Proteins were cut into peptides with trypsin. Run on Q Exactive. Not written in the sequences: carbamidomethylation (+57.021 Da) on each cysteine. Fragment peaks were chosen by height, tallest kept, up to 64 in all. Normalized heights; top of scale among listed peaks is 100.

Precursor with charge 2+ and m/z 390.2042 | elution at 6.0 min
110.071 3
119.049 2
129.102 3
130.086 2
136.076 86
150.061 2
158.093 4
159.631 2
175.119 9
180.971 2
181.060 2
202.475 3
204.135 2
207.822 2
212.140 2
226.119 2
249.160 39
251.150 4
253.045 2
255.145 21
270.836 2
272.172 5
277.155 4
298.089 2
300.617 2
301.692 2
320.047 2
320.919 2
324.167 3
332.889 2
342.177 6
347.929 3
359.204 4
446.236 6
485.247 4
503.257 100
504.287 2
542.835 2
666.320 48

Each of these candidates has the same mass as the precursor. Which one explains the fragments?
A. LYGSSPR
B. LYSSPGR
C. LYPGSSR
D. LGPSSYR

It is A, LYGSSPR. Matched b and y ions stand at 7 for A, 4 for B, 4 for C and 2 for D.

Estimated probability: 0.99
Matched peaks:
136.076  immonium Y
158.093  y1-17
175.119  y1
249.160  a2
255.145  y2-17
272.172  y2
277.155  b2
342.177  y3-17
359.204  y3
446.236  y4
485.247  y5-18
503.257  y5
666.320  y6